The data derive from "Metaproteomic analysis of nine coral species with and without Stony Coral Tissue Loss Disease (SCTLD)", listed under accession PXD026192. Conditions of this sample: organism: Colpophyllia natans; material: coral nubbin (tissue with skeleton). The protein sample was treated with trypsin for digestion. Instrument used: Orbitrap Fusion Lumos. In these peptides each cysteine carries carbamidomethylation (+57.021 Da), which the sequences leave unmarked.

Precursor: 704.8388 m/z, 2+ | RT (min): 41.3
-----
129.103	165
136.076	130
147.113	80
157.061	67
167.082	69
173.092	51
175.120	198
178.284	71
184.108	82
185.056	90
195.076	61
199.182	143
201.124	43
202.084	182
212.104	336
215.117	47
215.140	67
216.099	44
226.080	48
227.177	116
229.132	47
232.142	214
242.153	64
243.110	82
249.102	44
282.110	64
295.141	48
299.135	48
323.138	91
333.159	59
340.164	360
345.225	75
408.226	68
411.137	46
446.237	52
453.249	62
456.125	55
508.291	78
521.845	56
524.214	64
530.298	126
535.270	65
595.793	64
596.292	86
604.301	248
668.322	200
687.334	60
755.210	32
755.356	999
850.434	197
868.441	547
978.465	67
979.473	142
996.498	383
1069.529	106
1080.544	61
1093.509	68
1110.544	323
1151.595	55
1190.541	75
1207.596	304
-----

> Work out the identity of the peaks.
175.120 (y1) | 232.142 (y2) | 345.225 (y3) | 508.291 (y4) | 668.322 (y5) | 755.356 (y6) | 868.441 (y7) | 996.498 (y8) | 1110.544 (y9) | 1207.596 (y10) | 604.301 (y10++) | 202.084 (b2) | 299.135 (b3) | 215.117 (y2-NH3) | 850.434 (y7-H2O) | 979.473 (y8-NH3) | 1093.509 (y9-NH3) | 595.793 (y10-NH3++) | 185.056 (b2-NH3) | 282.110 (b3-NH3) | 524.214 (b5-NH3) | 184.108 (int(NP-CO)) | 201.124 (int(LS)) | 212.104 (int(NP)) | 242.153 (int(QL)) | 243.110 (int(NQ)) | 340.164 (int(PNQ)) | 411.137 (int(SCY)) | 453.249 (int(PNQL)) | 136.076 (Y immonium) | 596.292 (y10-NH3++ isotope)

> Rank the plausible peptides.
SNPNQLSCYLGR
Assignment confidence: 99%
Other candidates: none in contention

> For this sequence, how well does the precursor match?
The expected m/z is 704.8355, making the error +4.6 ppm.

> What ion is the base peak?
At m/z 755.356: y6, corresponding to the last 6 residues (SCYLGR), charge 1+.

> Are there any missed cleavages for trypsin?
No missed cleavages.